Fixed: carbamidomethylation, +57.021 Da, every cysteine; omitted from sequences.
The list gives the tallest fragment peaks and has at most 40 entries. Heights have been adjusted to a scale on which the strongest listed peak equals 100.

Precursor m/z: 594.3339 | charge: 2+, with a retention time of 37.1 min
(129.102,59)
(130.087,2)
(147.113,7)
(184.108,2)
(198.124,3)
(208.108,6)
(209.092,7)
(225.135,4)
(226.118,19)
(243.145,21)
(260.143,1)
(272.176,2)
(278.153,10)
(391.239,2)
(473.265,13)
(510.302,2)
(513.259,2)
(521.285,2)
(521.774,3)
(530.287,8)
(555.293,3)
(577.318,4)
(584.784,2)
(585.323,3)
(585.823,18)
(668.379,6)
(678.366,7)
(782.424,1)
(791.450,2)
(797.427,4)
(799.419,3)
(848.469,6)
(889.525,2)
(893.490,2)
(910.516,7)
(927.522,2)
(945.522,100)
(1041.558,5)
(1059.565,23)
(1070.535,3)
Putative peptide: KNPGITWIMK [0.99]
Modifications: none
Explained intensity: 91%
Bonds covered: 9 of 9
Stretches of unproven order: none
Explained peaks: y8 at 945.52, y1-H2O at 129.10, y9 at 1059.57, b2 at 243.15, b2-NH3 at 226.12, precursor-NH3²⁺ at 585.82, y8²⁺ at 473.27, y2 at 278.15, y9²⁺ at 530.29, y1 at 147.11, y5 at 678.37, b8 at 910.52, y7 at 848.47, int PGITWI at 668.38, b9 at 1041.56, y4 at 577.32, b2-H2O at 225.14, b7 at 797.43, int PGITW at 555.29, precursor-H2O²⁺ at 585.32, y9-NH3²⁺ at 521.77, y3 at 391.24, y6 at 791.45, b9²⁺ at 521.29, y1-NH3 at 130.09, b8-NH3 at 893.49, b5 at 510.30, y2-H2O at 260.14

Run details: Note that fragmentation was by HCD. No biological sample was used; the peptides were synthesised.